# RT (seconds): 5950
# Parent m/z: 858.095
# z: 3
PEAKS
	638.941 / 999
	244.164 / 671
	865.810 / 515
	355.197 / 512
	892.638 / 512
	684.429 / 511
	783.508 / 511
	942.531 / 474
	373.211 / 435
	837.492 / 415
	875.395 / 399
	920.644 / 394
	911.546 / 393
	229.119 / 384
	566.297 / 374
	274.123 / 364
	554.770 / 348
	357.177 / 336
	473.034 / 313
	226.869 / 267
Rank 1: LDQLFEM[Oxidation]ADQYQYQVVLVEPK [0.90]
Modified residues: oxidation on M7; Protein: 2',3'-cyclic-nucleotide 3'-phosphodiesterase (Cnp, P16330); Organism: Mus musculus
Peaks accounted for:
m/z 229.119: b(2)
m/z 244.164: y(2)
m/z 355.197: y(3)-18
m/z 357.177: b(3)
m/z 373.211: y(3)
m/z 684.429: y(6)
m/z 783.508: y(7)
m/z 875.395: b(7)-18
m/z 911.546: y(8)

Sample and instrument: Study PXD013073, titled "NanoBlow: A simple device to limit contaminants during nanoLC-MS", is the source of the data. The sample was sourced from Mus musculus. Sample details: material: brain tryptic digest; dose: 100 ng peptide injected. The proteins underwent trypsin digestion. Acquisition: HCD on Q Exactive.